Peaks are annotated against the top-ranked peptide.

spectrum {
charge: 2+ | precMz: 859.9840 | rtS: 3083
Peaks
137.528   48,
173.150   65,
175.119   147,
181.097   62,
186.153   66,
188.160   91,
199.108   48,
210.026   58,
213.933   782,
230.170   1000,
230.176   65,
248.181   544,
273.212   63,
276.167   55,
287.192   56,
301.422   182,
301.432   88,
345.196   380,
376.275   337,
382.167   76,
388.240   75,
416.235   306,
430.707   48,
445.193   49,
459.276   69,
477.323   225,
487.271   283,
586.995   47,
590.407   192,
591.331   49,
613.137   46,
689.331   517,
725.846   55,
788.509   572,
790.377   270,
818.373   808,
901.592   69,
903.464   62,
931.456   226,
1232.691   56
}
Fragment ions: internal-PT-H2O at 181.097 | internal-PT at 199.108 | whole tag at 230.170 | b1 at 345.196 | y1 at 376.275 | a2 at 388.240 | b2 at 416.235 | internal-SN(deam)EI at 445.193 | a3 at 459.276 | y2 at 477.323 | b3 at 487.271 | y3 at 590.407 | b5 at 689.331 | y5 at 788.509 | a6 at 790.377 | b6 at 818.373 | y6 at 901.592 | a7 at 903.464 | b7 at 931.456 | y9 at 1232.691
Candidate: (tmt)-DAASN(deam)EIPTLTK(tmt)
Conf.: high
Chemical formula: C69[13C]8H129N15[15N]2O26
Intensity explained: 68%
Cleavages seen: 9 of 11
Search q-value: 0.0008
Precursor neutral mass: 1717.953 Da

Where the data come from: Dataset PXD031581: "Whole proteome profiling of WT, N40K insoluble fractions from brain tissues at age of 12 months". This sample is of Mus musculus origin. Experimental condition: run type: fraction series; material: hippocampus; time: 12 months of age; extract: RIPA-insoluble fraction (8 M urea, 2% SDS); tmt mix: wild type and N40K transgenic; fraction: 32. enzyme=trypsin. Setup: Q Exactive HF, HCD.